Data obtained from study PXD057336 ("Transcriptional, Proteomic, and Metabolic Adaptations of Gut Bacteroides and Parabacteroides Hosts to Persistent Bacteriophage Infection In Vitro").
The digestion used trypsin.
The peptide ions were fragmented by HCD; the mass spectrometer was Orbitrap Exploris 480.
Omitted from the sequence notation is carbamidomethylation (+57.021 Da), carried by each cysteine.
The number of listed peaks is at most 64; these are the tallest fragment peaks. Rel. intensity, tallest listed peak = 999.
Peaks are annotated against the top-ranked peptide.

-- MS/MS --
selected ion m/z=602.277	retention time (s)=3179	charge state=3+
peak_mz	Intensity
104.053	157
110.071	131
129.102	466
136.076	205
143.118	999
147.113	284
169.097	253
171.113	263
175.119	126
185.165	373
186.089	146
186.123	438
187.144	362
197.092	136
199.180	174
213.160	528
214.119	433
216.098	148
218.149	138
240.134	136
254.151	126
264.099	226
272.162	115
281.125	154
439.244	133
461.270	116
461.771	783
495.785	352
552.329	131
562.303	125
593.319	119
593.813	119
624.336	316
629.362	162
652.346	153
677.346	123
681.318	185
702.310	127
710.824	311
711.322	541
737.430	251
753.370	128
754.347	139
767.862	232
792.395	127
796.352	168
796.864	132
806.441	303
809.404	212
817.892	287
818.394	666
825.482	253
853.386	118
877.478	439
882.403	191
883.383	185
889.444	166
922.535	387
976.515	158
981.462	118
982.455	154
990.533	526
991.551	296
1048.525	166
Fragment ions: 147.11 is y1 +K, 218.15 is y2 +A, 461.27 is y4 +DK, 624.34 is y5 +Y, 737.43 is y6 +I, 681.32 is y11^2+, 796.35 is y13^2+ +TE, 853.39 is y14^2+ +N, 214.12 is b2 +VN, 129.10 is y1-18, 197.09 is b2-17, 186.12 is a2, 104.05 is imm M, 136.08 is imm Y
Top candidate: VNTEMM[Oxidation]NTMIYDKAK 0.35; or VNTEMMNTM[Oxidation]IYDKAK 0.30; or VNTEM[Oxidation]MNTMIYDKAK 0.20